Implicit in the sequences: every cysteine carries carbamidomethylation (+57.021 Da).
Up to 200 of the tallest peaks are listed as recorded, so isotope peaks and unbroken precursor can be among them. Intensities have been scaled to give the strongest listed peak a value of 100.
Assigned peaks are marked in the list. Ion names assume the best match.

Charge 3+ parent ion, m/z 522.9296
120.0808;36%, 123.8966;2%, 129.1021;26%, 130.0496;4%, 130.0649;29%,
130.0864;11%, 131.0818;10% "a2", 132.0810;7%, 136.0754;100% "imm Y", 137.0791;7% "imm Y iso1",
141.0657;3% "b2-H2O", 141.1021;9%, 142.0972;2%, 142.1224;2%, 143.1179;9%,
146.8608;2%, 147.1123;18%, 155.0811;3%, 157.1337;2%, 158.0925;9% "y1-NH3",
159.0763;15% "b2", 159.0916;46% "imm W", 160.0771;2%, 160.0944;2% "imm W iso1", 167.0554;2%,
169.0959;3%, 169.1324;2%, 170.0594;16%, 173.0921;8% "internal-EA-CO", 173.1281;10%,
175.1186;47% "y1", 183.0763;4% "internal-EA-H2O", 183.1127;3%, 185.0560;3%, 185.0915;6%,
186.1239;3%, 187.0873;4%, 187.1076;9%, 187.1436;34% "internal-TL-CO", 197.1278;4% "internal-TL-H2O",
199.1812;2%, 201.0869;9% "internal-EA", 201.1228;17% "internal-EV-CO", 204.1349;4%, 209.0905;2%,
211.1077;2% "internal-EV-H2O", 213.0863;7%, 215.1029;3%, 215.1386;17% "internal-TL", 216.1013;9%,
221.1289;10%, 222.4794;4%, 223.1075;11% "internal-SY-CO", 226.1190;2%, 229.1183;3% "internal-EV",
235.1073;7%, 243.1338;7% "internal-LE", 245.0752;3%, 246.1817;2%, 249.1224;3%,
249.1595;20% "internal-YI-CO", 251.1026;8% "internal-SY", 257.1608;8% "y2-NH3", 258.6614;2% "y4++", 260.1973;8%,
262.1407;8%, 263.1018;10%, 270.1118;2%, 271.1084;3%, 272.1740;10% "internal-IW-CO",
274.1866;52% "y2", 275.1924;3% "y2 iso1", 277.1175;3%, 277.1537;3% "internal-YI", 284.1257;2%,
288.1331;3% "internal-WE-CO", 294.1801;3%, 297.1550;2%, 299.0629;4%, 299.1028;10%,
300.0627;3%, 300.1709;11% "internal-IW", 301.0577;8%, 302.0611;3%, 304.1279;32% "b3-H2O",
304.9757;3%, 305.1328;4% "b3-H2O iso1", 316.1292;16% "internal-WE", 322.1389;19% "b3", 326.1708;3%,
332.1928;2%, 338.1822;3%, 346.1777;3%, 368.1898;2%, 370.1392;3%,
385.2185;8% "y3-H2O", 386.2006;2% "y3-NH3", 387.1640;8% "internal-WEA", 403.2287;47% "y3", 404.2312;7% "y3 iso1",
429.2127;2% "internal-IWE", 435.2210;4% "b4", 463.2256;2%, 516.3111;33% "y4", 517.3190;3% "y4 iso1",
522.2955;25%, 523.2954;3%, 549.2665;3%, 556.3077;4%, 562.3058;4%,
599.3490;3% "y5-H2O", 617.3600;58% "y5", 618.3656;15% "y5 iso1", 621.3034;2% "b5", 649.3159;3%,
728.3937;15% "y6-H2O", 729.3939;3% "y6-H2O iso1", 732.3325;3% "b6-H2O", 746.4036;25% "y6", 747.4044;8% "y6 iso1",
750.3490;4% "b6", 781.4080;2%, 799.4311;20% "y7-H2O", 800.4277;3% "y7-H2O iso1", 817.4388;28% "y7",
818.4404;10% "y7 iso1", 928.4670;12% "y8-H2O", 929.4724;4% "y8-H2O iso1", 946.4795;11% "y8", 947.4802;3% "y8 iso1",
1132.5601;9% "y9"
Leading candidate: ASYIWEAETLEVR
Match confidence: 0.99
Modified residues: none; Molecular formula: C71H107N17O23; Theoretical neutral mass: 1565.7726 Da; Precursor mass error: -3.6 ppm; Matched intensity: 68%; Measured neutral mass: 1565.767 Da; Order taken from the database: A1-S2

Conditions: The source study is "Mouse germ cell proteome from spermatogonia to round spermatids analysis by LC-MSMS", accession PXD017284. Species sampled: Mus musculus. Experimental condition: material: male germ cells; time: round spermatids; fraction: fraction 1. The digestion used trypsin. The fragmentation method was HCD, and the measurements were made on Q Exactive HF.